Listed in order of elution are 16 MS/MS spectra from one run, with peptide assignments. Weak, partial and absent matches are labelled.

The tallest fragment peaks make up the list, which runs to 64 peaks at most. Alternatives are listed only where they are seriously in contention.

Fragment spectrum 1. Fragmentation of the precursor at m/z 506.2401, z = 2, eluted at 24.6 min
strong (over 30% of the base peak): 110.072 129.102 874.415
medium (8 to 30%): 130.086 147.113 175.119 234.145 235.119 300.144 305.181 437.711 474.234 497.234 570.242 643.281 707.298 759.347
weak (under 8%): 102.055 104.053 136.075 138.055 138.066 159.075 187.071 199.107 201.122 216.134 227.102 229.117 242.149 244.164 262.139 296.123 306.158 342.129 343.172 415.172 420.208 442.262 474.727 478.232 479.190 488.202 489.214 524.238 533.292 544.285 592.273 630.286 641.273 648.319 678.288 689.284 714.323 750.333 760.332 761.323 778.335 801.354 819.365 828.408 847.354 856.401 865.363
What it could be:
1) HPT(fo)DLDASK, probability 90%
Molecular formula: C42H66N12O17
Mass error: -1.2 ppm
Source protein: Creatine kinase S-type, mitochondrial (Ckmt2, Q6P8J7)
Neutral mass: 1010.466 Da
Identified fragments: 110.07 is H immonium, 129.10 is y1-H2O, 130.09 is y1-NH3, 147.11 is y1, 159.08 is internal AS, 187.07 is internal DA, 199.11 is internal PT(fo)-CO, 201.12 is internal DL-CO, 216.13 is y2-H2O, 227.10 is internal PT(fo), 229.12 is internal DL, 234.15 is y2, 235.12 is b2, 305.18 is y3, 342.13 is internal PT(fo)D, 420.21 is y4, 437.71 is y8++, 479.19 is b4, 497.23 is prec-H2O++, 533.29 is y5, 570.24 is internal PT(fo)DLD, 592.27 is b5, 641.27 is internal PT(fo)DLDA, 648.32 is y6, 689.28 is b6-H2O, 707.30 is b6, 759.35 is y7-H2O, 760.33 is b7-H2O, 778.34 is b7, 847.35 is b8-H2O, 856.40 is y8-H2O, 865.36 is b8, 874.42 is y8

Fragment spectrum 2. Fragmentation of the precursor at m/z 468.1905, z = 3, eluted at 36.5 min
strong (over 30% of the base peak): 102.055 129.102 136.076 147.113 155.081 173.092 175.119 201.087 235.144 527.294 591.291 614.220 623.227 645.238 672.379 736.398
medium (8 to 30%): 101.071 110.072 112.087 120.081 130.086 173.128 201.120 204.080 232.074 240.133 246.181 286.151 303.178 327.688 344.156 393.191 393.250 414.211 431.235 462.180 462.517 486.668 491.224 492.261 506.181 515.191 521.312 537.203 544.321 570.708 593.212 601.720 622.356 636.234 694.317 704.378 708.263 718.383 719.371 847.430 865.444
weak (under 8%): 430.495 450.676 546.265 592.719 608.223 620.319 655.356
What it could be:
1) LSEMTEQDQQR and a calcium ion in place of two protons (+37.947 Da), position not fixed by the fragments, probability 90%
Source protein: Creatine kinase S-type, mitochondrial (Ckmt2, Q6P8J7)
Neutral mass: 1401.550 Da
Identified fragments: 101.07 is Q immonium, 102.06 is E immonium, 112.09 is R-NH3 immonium, 173.13 is a2, 175.12 is y1, 201.12 is b2, 286.15 is y2-NH3, 303.18 is y2, 414.21 is y3-NH3, 430.50 is y10+++, 431.24 is y3, 462.18 is prec-H2O+++, 462.52 is prec-NH3+++, 537.20 is y8++, 546.27 is y4, 592.72 is y9-H2O++, 593.21 is y9-NH3++, 601.72 is y9++, 636.23 is y10-H2O++, 645.24 is y10++

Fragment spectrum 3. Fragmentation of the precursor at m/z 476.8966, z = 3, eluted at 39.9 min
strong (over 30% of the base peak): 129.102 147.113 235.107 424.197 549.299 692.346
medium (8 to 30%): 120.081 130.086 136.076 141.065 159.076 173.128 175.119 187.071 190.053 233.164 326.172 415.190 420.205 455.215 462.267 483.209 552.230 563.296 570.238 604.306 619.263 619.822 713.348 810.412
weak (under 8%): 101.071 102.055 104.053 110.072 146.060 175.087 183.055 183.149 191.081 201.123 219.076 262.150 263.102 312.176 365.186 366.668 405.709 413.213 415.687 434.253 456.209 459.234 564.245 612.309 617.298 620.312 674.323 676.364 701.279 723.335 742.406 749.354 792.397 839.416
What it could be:
1) SLS(-h2o)EGYPTAQHEK, probability 50%
2) SLSE(-h2o)GYPTAQHEK, probability 30%
3) anything else, probability 20%
Source protein: Very long-chain specific acyl-CoA dehydrogenase, mitochondrial (Acadvl, P50544)
Neutral mass: 1427.668 Da
Identified fragments for the first candidate: 101.07 is Q immonium, 102.06 is E immonium, 110.07 is H immonium, 129.10 is y1-H2O, 130.09 is y1-NH3, 136.08 is Y immonium, 147.11 is y1, 173.13 is a2, 201.12 is b2, 405.71 is y7++, 413.21 is y3, 456.21 is b5, 612.31 is y5, 713.35 is y6, 792.40 is y7-H2O, 810.41 is y7

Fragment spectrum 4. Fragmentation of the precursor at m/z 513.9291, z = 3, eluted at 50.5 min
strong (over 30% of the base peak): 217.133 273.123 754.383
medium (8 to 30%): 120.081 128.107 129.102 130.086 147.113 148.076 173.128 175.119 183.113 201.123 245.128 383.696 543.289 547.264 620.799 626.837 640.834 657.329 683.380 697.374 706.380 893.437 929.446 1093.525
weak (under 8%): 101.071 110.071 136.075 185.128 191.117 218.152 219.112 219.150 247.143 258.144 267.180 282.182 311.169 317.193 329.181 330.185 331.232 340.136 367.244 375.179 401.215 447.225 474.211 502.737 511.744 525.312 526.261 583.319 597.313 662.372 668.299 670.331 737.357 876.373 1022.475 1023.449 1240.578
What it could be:
1) VTVFAEGC(pam)HGHLAK, probability 75%
2) anything else, probability 25%
Neutral mass: 1538.765 Da
Identified fragments: 110.07 is H immonium, 120.08 is F immonium, 129.10 is y1-H2O, 130.09 is y1-NH3, 147.11 is y1, 173.13 is a2, 183.11 is b2-H2O, 201.12 is b2, 218.15 is y2, 282.18 is b3-H2O, 331.23 is y3, 447.23 is y8++, 502.74 is y9-H2O++, 511.74 is y9++, 525.31 is y5, 547.26 is y10++, 620.80 is y11++, 662.37 is y6, 670.33 is y12++, 893.44 is y8, 1022.48 is y9, 1093.53 is y10, 1240.58 is y11

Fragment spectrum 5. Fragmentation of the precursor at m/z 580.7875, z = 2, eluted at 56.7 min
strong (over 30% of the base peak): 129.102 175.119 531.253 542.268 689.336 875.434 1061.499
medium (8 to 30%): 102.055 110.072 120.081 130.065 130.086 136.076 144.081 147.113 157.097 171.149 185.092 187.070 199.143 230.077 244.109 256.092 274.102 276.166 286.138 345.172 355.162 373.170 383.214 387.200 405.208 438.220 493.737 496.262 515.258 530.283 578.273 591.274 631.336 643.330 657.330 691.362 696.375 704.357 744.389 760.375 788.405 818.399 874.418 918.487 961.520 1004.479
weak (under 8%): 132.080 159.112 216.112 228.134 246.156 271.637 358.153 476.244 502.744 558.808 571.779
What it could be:
1) VGESVFHT(fo)TR, probability 80%
2) VGESVFHTT(fo)R, probability 10%
Source protein: NADH dehydrogenase [ubiquinone] 1 alpha subcomplex subunit 13 (Ndufa13, Q9ERS2)
Neutral mass: 1159.560 Da
Identified fragments for the first candidate: 102.06 is E immonium, 110.07 is H immonium, 120.08 is F immonium, 129.10 is a2, 157.10 is b2, 175.12 is y1, 187.07 is internal GE, 256.09 is internal GES-H2O, 274.10 is internal GES, 276.17 is y2, 286.14 is b3, 345.17 is y5++, 355.16 is b4-H2O, 373.17 is b4, 387.20 is y3-H2O, 405.21 is y3, 438.22 is y7++, 493.74 is b9++, 502.74 is y8++, 531.25 is y9++, 542.27 is y4, 571.78 is prec-H2O++, 689.34 is y5, 788.41 is y6, 875.43 is y7, 1004.48 is y8, 1061.50 is y9

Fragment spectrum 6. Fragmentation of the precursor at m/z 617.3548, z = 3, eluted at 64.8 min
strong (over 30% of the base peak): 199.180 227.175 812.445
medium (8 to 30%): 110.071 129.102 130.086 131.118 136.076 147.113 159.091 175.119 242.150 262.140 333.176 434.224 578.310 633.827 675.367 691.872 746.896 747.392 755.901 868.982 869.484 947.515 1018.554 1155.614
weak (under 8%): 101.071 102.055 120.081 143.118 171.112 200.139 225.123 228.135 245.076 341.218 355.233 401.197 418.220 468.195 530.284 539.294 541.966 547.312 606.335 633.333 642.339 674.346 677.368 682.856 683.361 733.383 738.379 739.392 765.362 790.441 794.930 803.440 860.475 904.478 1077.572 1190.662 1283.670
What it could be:
1) LLLQVQAS(-h2o)SKQISPEAR, probability 10%
2) LLLQVQASS(-h2o)KQISPEAR, probability 10%
3) LLLQVQASSKQIS(-h2o)PEAR, probability 10%
4) LLLQVQASSKQISPE(-h2o)AR, probability 5%
5) anything else, probability 65%
Neutral mass: 1849.043 Da
Identified fragments for the first candidate: 101.07 is Q immonium, 102.06 is E immonium, 175.12 is y1, 199.18 is a2, 200.14 is internal QV-CO, 227.18 is b2, 228.14 is internal QV, 242.15 is internal LQ, 341.22 is internal LQV, 355.23 is internal LLQ, 541.97 is y15+++, 578.31 is y11++, 633.33 is y12-H2O++, 633.83 is y12-NH3++, 642.34 is y12++, 683.36 is y13-NH3++, 691.87 is y13++, 746.90 is y14-H2O++, 747.39 is y14-NH3++, 755.90 is y14++, 803.44 is y15-H2O++, 812.45 is y15++, 860.48 is y16-NH3++, 868.98 is y16++, 869.48 is y16++ iso1, 1155.61 is y11, 1283.67 is y12

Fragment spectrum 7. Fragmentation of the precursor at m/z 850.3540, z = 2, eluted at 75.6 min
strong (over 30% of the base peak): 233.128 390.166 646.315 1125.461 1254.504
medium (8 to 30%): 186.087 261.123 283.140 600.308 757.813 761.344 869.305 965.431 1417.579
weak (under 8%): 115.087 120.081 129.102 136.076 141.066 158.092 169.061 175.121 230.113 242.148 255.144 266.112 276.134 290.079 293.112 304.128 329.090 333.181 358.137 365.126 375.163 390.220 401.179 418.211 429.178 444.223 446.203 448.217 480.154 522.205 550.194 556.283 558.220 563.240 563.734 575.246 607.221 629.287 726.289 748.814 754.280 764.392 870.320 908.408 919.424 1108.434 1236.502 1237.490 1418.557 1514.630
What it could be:
1) ANPYEC(cam)GFDPTS(fo)SAR, probability 65%
2) ANPYEC(cam)GFDPTSS(fo)AR, probability 20%
3) anything else, probability 15%
Neutral mass: 1698.693 Da
Identified fragments for the first candidate: 120.08 is F immonium, 136.08 is Y immonium, 158.09 is a2, 169.06 is b2-NH3, 175.12 is y1, 186.09 is b2, 233.13 is internal PY-CO, 255.14 is a3, 261.12 is internal PY, 266.11 is b3-NH3, 283.14 is b3, 290.08 is internal EC(cam), 293.11 is internal YE, 365.13 is internal C(cam)GF, 390.17 is internal PYE, 418.21 is a4, 429.18 is b4-NH3, 446.20 is b4, 448.22 is y4, 480.15 is internal C(cam)GFD, 550.19 is internal PYEC(cam), 558.22 is b5-NH3, 563.24 is y10++, 575.25 is b5, 607.22 is internal PYEC(cam)G, 629.29 is y6-NH3, 646.32 is y6, 748.81 is y13-H2O++, 757.81 is y13++, 761.34 is y7, 908.41 is y8, 965.43 is y9, 1108.43 is y10-NH3, 1125.46 is y10, 1236.50 is y11-H2O, 1254.50 is y11, 1417.58 is y12, 1514.63 is y13

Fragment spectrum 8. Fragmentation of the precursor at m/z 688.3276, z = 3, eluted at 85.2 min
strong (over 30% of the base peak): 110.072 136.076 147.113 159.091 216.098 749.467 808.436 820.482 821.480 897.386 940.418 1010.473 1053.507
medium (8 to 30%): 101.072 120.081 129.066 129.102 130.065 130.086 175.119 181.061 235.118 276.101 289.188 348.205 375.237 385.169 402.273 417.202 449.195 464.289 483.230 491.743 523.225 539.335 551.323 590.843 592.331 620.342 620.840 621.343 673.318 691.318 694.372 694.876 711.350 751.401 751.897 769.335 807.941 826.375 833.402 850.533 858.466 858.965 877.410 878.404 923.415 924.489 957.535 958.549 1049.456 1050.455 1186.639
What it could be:
1) GAM(ox)IT(fo)HQNIINDC(cam)SGFIK, probability 80%
2) anything else, probability 20%
Neutral mass: 2061.961 Da
Identified fragments: 101.07 is a2, 110.07 is H immonium, 120.08 is F immonium, 129.07 is b2, 129.10 is y1-H2O, 130.09 is y1-NH3, 147.11 is y1, 276.10 is b3, 449.20 is b8++, 464.29 is y4, 551.32 is y5, 711.35 is y6, 826.38 is y7, 897.39 is b8, 940.42 is y8, 1010.47 is b9, 1053.51 is y9

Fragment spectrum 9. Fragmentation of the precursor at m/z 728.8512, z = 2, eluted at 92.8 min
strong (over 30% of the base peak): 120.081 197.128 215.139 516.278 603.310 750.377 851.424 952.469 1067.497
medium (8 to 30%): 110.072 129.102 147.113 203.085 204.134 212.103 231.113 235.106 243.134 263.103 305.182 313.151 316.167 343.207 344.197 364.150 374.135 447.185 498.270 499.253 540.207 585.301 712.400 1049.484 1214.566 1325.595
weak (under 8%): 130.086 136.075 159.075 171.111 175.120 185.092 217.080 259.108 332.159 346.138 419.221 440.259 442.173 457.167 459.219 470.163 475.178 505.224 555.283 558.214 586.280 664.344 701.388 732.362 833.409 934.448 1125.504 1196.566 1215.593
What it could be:
1) (fo)-LTFDTTFSPNTGK, probability 75%
2) LT(fo)FDTTFSPNTGK, probability 15%
Source protein: Non-selective voltage-gated ion channel VDAC2 (Vdac2, Q60930)
Neutral mass: 1455.688 Da
Identified fragments for the first candidate: 120.08 is F immonium, 129.10 is y1-H2O, 130.09 is y1-NH3, 147.11 is y1, 159.08 is internal TG, 185.09 is internal SP, 204.13 is y2, 212.10 is internal PN, 215.14 is a2, 217.08 is internal DT, 235.11 is internal FS, 243.13 is b2, 263.10 is internal FD, 305.18 is y3, 313.15 is internal PNT, 332.16 is internal FSP, 346.14 is internal TFD-H2O, 364.15 is internal TFD, 419.22 is y4, 498.27 is y5-H2O, 499.25 is y5-NH3, 505.22 is b4, 516.28 is y5, 585.30 is y6-H2O, 586.28 is y6-NH3, 603.31 is y6, 732.36 is y7-H2O, 750.38 is y7, 833.41 is y8-H2O, 851.42 is y8, 952.47 is y9, 1049.48 is y10-H2O, 1067.50 is y10, 1196.57 is y11-H2O, 1214.57 is y11

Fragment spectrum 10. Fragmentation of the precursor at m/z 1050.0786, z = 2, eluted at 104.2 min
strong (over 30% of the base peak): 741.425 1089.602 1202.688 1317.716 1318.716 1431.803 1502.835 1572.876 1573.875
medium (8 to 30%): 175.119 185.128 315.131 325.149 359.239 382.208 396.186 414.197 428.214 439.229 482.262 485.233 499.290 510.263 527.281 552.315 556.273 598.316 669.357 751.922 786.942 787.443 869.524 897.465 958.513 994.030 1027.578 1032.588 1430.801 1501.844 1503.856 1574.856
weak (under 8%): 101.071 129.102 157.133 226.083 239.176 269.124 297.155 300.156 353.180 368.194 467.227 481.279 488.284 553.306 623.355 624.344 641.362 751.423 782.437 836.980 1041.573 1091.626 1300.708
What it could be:
1) IAS(fo)QVAALDLGYKPGVEAIR, probability 85%
2) anything else, probability 15%
Molecular formula: C94H155N25O29
Mass error: +0.2 ppm
Source protein: NADH-ubiquinone oxidoreductase 75 kDa subunit, mitochondrial (Ndufs1, Q91VD9)
Neutral mass: 2098.143 Da
Identified fragments: 101.07 is Q immonium, 157.13 is a2, 175.12 is y1, 185.13 is b2, 300.16 is b3, 315.13 is internal AS(fo)Q, 359.24 is y3, 414.20 is internal AS(fo)QV, 428.21 is b4, 488.28 is y4, 499.29 is a5, 527.28 is b5, 598.32 is b6, 641.36 is a7, 669.36 is b7, 741.43 is y7, 751.42 is y14++, 751.92 is y14++ iso1, 782.44 is b8, 786.94 is y15++, 787.44 is y15++ iso1, 869.52 is y8, 897.47 is b9, 1032.59 is y9, 1041.57 is prec-NH3++, 1089.60 is y10, 1202.69 is y11, 1317.72 is y12, 1318.72 is y12 iso1, 1430.80 is y13, 1431.80 is y13 iso1, 1501.84 is y14, 1502.84 is y14 iso1, 1572.88 is y15, 1573.88 is y15 iso1

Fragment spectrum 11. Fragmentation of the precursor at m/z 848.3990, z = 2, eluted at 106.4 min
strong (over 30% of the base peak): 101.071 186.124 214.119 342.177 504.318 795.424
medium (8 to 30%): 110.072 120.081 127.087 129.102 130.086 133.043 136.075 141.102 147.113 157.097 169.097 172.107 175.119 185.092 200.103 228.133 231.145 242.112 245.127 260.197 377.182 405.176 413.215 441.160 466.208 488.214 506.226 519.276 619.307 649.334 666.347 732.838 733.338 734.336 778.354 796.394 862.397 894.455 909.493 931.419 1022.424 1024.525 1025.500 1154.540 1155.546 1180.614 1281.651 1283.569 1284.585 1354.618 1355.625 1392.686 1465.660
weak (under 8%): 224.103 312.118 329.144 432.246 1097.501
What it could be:
1) NVQAEEMVEFSS(fo)GLK, probability 85%
2) anything else, probability 15%
Molecular formula: C72H114N18O27S
Mass error: +0.8 ppm
Source protein: ATP synthase F(1) complex subunit alpha, mitochondrial (Atp5f1a, Q03265)
Neutral mass: 1694.783 Da
Identified fragments: 101.07 is Q immonium, 120.08 is F immonium, 129.10 is y1-H2O, 130.09 is y1-NH3, 147.11 is y1, 186.12 is a2, 214.12 is b2, 260.20 is y2, 329.14 is internal QAE, 342.18 is b3, 413.22 is b4, 432.25 is y4, 519.28 is y5, 666.35 is y6, 732.84 is y13-H2O++, 733.34 is y13-H2O++ iso1, 778.35 is y7-NH3, 894.46 is y8, 1025.50 is y9, 1154.54 is y10, 1155.55 is y10 iso1, 1283.57 is y11, 1354.62 is y12, 1355.63 is y12 iso1, 1465.66 is y13-NH3

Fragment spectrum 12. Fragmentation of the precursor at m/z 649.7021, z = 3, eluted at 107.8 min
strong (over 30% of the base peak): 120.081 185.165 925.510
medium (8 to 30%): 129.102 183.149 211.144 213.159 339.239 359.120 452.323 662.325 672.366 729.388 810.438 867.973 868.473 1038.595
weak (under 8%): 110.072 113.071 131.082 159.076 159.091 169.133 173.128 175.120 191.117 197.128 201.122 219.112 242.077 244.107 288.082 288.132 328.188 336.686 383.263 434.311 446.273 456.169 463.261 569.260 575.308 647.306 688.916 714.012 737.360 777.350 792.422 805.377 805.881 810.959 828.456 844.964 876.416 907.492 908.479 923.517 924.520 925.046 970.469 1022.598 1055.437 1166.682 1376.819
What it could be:
1) VLDS(fo)GAPIKIPVGPETLGR, probability 85%
2) anything else, probability 15%
Molecular formula: C87H147N23O27
Mass error: +0.4 ppm
Source protein: ATP synthase F(1) complex catalytic subunit beta, mitochondrial (Atp5f1b, P56480)
Neutral mass: 1946.084 Da
Identified fragments: 169.13 is internal PV-CO, 175.12 is y1, 183.15 is internal PI-CO, 185.17 is a2, 197.13 is internal PV, 211.14 is internal PI, 213.16 is b2, 288.08 is internal DS(fo)G, 328.19 is b3, 336.69 is y6++, 339.24 is internal PIK, 359.12 is internal DS(fo)GA, 446.27 is y4, 452.32 is internal PIKI, 463.26 is y9++, 575.31 is y5, 672.37 is y6, 688.92 is y13++, 729.39 is y7, 810.44 is y8-H2O, 828.46 is y8, 867.97 is y17++, 868.47 is y17++ iso1, 907.49 is y9-H2O, 908.48 is y9-NH3, 924.52 is y18++, 925.51 is y9, 1022.60 is b10, 1038.60 is y10, 1166.68 is y11, 1376.82 is y13

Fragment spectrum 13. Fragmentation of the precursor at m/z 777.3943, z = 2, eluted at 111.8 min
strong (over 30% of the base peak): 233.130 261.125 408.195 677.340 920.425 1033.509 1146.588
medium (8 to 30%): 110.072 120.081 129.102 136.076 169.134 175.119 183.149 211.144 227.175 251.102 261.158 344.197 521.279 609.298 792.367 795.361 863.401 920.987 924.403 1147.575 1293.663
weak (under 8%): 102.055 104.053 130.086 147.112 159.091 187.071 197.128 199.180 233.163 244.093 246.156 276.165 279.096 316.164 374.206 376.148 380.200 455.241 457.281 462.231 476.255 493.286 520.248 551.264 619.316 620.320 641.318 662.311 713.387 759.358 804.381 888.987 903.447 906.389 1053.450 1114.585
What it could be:
1) M(ox)LFLLGADGGC(pam)ITR, probability 70%
2) anything else, probability 30%
Neutral mass: 1552.774 Da
Identified fragments: 104.05 is M immonium, 120.08 is F immonium, 175.12 is y1, 187.07 is internal AD, 197.13 is b2-CH4SO, 199.18 is internal LL-CO, 227.18 is internal LL, 233.13 is a2, 233.16 is internal LF-CO, 244.09 is internal GAD, 261.13 is b2, 261.16 is internal LF, 276.17 is y2, 344.20 is b3-CH4SO, 380.20 is a3, 408.20 is b3, 457.28 is b4-CH4SO, 493.29 is a4, 521.28 is b4, 620.32 is y5, 677.34 is y6, 792.37 is y7, 863.40 is y8, 920.43 is y9, 1033.51 is y10, 1146.59 is y11, 1293.66 is y12

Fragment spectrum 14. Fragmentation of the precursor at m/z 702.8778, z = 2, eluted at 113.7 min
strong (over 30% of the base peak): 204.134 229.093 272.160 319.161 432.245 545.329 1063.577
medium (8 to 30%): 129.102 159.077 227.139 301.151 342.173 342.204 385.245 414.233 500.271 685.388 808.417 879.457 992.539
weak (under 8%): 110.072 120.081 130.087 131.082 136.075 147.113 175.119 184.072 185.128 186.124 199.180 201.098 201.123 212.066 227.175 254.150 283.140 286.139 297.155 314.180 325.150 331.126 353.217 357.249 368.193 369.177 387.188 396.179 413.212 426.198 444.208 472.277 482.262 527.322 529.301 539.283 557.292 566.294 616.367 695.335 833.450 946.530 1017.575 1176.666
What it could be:
1) NNIALALEVT(fo)YR, probability 85%
2) anything else, probability 15%
Molecular formula: C62H101N17O20
Mass error: +0.1 ppm
Source protein: ATP synthase peripheral stalk subunit b, mitochondrial (Atp5pb, Q9CQQ7)
Neutral mass: 1403.741 Da
Identified fragments: 136.08 is Y immonium, 175.12 is y1, 201.10 is a2, 212.07 is b2-NH3, 229.09 is b2, 314.18 is a3, 325.15 is b3-NH3, 342.17 is b3, 342.20 is internal LEV, 413.21 is b4, 566.29 is y4, 695.34 is y5, 808.42 is y6, 879.46 is y7, 992.54 is y8, 1063.58 is y9, 1176.67 is y10

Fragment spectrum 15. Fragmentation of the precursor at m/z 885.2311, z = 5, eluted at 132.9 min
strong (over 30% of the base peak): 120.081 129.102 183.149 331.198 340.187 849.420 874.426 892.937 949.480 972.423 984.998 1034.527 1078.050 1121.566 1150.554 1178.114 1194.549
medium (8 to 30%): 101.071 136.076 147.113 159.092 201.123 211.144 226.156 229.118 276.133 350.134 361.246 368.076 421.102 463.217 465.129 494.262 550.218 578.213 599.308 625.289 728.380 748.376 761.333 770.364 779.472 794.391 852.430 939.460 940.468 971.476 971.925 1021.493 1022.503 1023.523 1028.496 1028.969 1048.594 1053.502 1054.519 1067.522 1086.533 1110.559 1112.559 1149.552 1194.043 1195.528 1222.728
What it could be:
1) DC(triox)TPIEYPKPDGQISFDLLSSVALSGTNHEHDQPAHLTLK, probability 40%
2) anything else, probability 60%
Neutral mass: 4421.119 Da
Identified fragments: 101.07 is Q immonium, 120.08 is F immonium, 129.10 is y1-H2O, 136.08 is Y immonium, 147.11 is y1, 183.15 is internal PI-CO, 201.12 is internal IS, 211.14 is internal PI, 226.16 is internal PK, 229.12 is internal DL, 340.19 is internal PIE, 350.13 is internal SFD, 361.25 is y3, 368.08 is b3, 463.22 is internal ISFD, 465.13 is b4, 550.22 is a5, 578.21 is b5, 779.47 is y7, 849.42 is y15++, 892.94 is y16++, 940.47 is y17-H2O++, 949.48 is y17++, 985.00 is y18++, 1034.53 is y19++, 1078.05 is y20++, 1112.56 is y21-H2O++, 1121.57 is y21++, 1178.11 is y22++

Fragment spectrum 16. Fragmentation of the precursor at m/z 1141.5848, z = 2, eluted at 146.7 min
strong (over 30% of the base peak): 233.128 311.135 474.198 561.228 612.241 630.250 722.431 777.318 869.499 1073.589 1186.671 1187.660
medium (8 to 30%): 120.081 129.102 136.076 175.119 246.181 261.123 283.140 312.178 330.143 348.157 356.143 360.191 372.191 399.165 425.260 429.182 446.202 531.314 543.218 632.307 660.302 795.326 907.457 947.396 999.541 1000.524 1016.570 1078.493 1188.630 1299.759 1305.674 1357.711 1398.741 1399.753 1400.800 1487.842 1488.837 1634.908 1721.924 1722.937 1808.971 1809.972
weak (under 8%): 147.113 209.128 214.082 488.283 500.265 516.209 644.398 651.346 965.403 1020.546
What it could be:
1) (fo)-ANPYSSFSTLLGFFPSIIHR, probability 90%
Molecular formula: C108H156N26O29
Mass error: +0.8 ppm
Neutral mass: 2281.155 Da
Identified fragments: 120.08 is F immonium, 136.08 is Y immonium, 175.12 is y1, 214.08 is b2, 233.13 is internal PY-CO, 261.12 is internal PY, 283.14 is a3, 311.14 is b3, 312.18 is y2, 330.14 is internal PYS-H2O, 348.16 is internal PYS, 425.26 is y3, 446.20 is a4, 474.20 is b4, 543.22 is b5-H2O, 561.23 is b5, 630.25 is b6-H2O, 722.43 is y6, 777.32 is b7-H2O, 795.33 is b7, 869.50 is y7, 965.40 is b9-H2O, 999.54 is y8-NH3, 1016.57 is y8, 1073.59 is y9, 1078.49 is b10-H2O, 1186.67 is y10, 1299.76 is y11, 1400.80 is y12, 1487.84 is y13, 1488.84 is y13 iso1, 1634.91 is y14, 1721.92 is y15, 1722.94 is y15 iso1, 1808.97 is y16, 1809.97 is y16 iso1

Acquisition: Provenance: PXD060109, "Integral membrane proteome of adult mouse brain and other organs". Sample species: Mus musculus. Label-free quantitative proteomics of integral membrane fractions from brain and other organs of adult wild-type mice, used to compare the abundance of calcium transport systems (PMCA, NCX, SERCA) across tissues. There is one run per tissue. Sample conditions: genotype: wild type; material: heart; extract: integral membrane fraction (carbonate-extracted); time: adult. Protein digestion was performed with trypsin.